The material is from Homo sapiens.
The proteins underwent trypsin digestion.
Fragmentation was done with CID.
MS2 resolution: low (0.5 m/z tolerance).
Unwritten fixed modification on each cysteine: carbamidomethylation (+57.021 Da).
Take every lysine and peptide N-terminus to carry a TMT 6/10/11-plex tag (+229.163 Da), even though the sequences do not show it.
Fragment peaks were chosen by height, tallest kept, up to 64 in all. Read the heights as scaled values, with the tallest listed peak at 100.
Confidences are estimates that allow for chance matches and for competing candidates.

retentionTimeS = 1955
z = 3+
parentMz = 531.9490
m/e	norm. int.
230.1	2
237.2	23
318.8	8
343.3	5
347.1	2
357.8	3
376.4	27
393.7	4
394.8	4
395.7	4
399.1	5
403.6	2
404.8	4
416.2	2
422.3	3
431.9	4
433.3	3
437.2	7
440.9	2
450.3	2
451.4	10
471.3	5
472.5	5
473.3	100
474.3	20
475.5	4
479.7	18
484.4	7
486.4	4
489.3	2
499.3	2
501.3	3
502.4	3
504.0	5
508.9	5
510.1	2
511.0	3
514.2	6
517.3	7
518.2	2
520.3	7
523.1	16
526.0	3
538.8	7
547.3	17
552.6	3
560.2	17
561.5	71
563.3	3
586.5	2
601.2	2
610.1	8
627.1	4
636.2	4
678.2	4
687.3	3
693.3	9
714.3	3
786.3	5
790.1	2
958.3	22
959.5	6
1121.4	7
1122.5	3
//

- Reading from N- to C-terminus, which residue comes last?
  K, lysine.

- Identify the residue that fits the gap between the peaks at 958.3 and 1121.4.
  A difference of 163.1 is observed; it matches tyrosine (Y), residue mass 163.1.

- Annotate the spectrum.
  473.3,y2 +PK
237.2,y2++
636.2,y3 +Y
376.4,y4++ +D
404.8,y5++ +G
560.2,b3 +SGW
786.3,b5 +PE
393.7,b5++
958.3,b7 +GD
479.7,b7++
1121.4,b8 +Y
561.5,b8++
610.1,b9++ +P
474.3,y2 isotope
959.5,b7 isotope
1122.5,b8 isotope

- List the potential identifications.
  SGWPEGDYPK 99%